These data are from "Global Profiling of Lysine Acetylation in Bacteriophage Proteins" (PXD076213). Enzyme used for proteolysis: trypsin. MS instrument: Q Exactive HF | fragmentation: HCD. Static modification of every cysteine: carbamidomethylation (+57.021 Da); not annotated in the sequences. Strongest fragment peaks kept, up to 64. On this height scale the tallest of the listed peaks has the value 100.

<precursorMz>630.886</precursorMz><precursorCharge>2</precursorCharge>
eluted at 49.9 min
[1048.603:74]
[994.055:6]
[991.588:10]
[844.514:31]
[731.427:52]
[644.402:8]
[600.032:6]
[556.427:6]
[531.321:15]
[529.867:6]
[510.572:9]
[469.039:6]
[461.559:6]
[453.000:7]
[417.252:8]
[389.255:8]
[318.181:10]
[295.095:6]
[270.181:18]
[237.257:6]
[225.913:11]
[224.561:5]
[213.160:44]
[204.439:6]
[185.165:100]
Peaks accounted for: y5+ 531.32, y6+ 644.40, y7+ 731.43, y8+ 844.51, y9+ 991.59, y10+ 1048.60, b2+ 213.16, b3+ 270.18, b4+ 417.25, a2+ 185.17, a4+ 389.26, int(GFI) 318.18
Peptide candidates:
  LVGFISIGDLVK, probability 99%
Monoisotopic mass: 1259.7489 Da; Explained intensity: 81%; Measured neutral mass: 1259.757 Da